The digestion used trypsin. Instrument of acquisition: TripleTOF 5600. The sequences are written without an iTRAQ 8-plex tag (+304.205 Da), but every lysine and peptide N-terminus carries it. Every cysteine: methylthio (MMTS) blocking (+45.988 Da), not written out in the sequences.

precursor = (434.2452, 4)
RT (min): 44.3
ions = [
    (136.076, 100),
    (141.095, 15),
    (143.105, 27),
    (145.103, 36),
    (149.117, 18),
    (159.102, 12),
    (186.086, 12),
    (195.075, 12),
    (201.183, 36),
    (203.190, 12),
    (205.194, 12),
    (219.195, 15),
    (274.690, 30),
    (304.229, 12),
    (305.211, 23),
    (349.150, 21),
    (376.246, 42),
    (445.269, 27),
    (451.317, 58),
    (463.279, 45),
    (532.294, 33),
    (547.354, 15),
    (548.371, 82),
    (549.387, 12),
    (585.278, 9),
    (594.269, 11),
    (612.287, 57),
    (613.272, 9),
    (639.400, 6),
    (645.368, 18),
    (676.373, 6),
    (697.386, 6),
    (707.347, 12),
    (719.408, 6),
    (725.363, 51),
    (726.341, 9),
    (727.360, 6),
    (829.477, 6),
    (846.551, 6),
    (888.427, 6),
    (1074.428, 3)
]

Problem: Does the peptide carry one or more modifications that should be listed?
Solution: No.

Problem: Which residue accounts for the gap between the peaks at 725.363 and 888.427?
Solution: Measured gap 163.064 versus residue mass 163.063: a match to tyrosine (Y).

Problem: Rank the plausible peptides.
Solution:
1) ASCLYGQLPK (0.99)

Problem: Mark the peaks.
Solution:
136.076  immonium Y
186.086  int GQ
274.690  y2++
305.211  intact tag
349.150  int YGQ
376.246  b1
445.269  b2-H2O
451.317  y1
463.279  b2
548.371  y2
594.269  b3-H2O
612.287  b3
707.347  b4-H2O
725.363  b4
846.551  y5
888.427  b5

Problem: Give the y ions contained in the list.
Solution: y1, y2 and y5.